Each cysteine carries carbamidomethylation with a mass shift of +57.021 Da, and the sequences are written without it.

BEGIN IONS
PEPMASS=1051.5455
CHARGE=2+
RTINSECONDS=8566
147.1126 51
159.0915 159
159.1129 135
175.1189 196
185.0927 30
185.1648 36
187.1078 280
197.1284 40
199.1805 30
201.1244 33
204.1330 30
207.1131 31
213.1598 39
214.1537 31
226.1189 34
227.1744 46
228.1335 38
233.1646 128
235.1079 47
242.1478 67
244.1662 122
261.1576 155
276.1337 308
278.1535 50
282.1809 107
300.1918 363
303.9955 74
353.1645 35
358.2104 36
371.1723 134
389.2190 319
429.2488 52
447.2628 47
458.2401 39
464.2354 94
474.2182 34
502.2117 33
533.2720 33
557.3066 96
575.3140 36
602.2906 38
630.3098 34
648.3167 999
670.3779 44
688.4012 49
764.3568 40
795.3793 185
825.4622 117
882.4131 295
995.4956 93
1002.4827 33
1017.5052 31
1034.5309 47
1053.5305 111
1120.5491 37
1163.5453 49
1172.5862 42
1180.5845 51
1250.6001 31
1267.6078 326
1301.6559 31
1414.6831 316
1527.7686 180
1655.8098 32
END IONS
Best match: SVLFQIFSQGISFPSWMK
Certainty: 0.99
Close rivals: nothing close
Modified residues: none
Molecular formula: C101H148N22O25S
Calculated mass: 2101.0707 Da
Intensity explained: 81%
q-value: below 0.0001
From protein: Inactive ubiquitin thioesterase OTULINL (OTULINL, Q9NUU6)
Species: Homo sapiens
Precursor neutral mass: 2101.076 Da
Order taken from the database: S1-V2, Q9-G10, P14-S15
What each peak is: 147.1126 is y(1) | 278.1535 is y(2) | 464.2354 is y(3) | 648.3167 is y(5) | 795.3793 is y(6) | 882.4131 is y(7) | 995.4956 is y(8) | 1180.5845 is y(10) | 1267.6078 is y(11) | 1414.6831 is y(12) | 1527.7686 is y(13) | 1655.8098 is y(14) | 187.1078 is b(2) | 300.1918 is b(3) | 447.2628 is b(4) | 575.3140 is b(5) | 688.4012 is b(6) | 630.3098 is y(5)-18 | 1034.5309 is y(9)-18 | 1163.5453 is y(10)-17 | 1250.6001 is y(11)-17 | 282.1809 is b(3)-18 | 429.2488 is b(4)-18 | 557.3066 is b(5)-18 | 159.1129 is a(2) | 185.0927 is internal PS | 185.1648 is internal VL-28 | 201.1244 is internal IS | 207.1131 is internal FS-28 | 213.1598 is internal VL | 214.1537 is internal QI-28 | 233.1646 is internal LF-28 | 235.1079 is internal FS | 242.1478 is internal QI | 261.1576 is internal LF | 276.1337 is internal FQ | 371.1723 is internal PSW | 389.2190 is internal LFQ | 502.2117 is internal PSWM | 159.0915 is immonium W

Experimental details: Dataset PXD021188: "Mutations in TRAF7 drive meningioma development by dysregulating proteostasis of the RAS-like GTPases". Species sampled: Homo sapiens. The study asks how loss of the E3 ubiquitin ligase TRAF7, mutated in meningioma, rewires the proteome of primary meningeal cells. These shotgun proteome runs likely compare TRAF7 knockdown (shTRAF7) with GFP control knockdown (shGFP), in triplicate. The sample: material: primary meningeal cells; extract: tryptic digest, total proteome. Digestion enzyme: trypsin. The instrument was Q Exactive HF.